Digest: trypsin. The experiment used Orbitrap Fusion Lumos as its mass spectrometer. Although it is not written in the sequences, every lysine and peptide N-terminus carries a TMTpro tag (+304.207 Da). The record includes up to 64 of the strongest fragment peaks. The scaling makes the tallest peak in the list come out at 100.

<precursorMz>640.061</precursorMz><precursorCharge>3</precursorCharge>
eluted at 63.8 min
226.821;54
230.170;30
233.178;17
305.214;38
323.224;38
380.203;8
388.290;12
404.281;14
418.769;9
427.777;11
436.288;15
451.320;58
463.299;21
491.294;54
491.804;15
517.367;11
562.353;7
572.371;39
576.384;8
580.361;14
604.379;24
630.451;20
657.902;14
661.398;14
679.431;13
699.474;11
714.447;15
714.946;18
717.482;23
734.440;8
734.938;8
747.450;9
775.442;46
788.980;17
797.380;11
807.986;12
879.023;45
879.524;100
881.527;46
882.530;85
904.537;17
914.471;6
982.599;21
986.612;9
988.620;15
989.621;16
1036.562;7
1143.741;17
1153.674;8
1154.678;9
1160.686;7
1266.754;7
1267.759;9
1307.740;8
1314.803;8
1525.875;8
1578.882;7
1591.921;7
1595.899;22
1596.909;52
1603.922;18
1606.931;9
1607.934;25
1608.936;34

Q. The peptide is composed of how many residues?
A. 8 residues in total.

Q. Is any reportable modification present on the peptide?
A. No.

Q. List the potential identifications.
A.
1) WIGNPYKK (confidence 98%)

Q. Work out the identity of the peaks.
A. 305.214 -> cleaved tag, 451.320 -> y1, 463.299 -> a1, 491.294 -> b1, 572.371 -> y4++, 576.384 -> a2, 604.379 -> b2, 657.902 -> y6++, 661.398 -> b3, 714.447 -> y7++, 714.946 -> y7++ iso1, 734.440 -> b7++, 734.938 -> b7++ iso1, 747.450 -> a4, 775.442 -> b4, 1143.741 -> y4, 1314.803 -> y6

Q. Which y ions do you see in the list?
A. y1, y4, y6 and y7.

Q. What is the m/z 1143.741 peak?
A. m/z 1143.741 is identified as y4, representing the last 4 residues (PYKK), charge 1+.

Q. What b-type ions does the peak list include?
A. b1, b2, b3, b4 and b7.

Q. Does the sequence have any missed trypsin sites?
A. The sequence shows 1: after K7.